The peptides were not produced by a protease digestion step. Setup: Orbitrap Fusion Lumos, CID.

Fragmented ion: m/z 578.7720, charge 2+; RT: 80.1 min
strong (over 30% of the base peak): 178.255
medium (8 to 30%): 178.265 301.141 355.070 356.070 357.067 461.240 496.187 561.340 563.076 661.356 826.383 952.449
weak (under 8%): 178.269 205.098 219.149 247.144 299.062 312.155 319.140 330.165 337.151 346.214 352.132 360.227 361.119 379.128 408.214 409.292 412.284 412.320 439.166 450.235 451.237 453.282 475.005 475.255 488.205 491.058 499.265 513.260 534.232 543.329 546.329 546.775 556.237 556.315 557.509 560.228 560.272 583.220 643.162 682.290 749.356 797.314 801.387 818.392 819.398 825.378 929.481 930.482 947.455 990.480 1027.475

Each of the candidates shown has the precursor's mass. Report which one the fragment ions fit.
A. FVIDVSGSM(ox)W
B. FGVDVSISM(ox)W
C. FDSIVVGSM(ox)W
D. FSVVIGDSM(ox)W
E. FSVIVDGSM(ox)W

Option A: FVIDVSGSM(ox)W. Totals of matched b and y ions: 12 for A, 4 for B, 6 for C, 5 for D and 7 for E.

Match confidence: confident
Annotation:
- y4+, 496.19
- b6+, 661.36
- b9+, 952.45
- y5+, 583.22
- b5-H2O+, 556.32
- y7+, 797.31
- y2+, 352.13
- b4+, 475.26
- b2+, 247.14
- p-CH4SO++, 546.78
- b3+, 360.23
- y3+, 439.17
- a2+, 219.15
- y1+, 205.10
- y6+, 682.29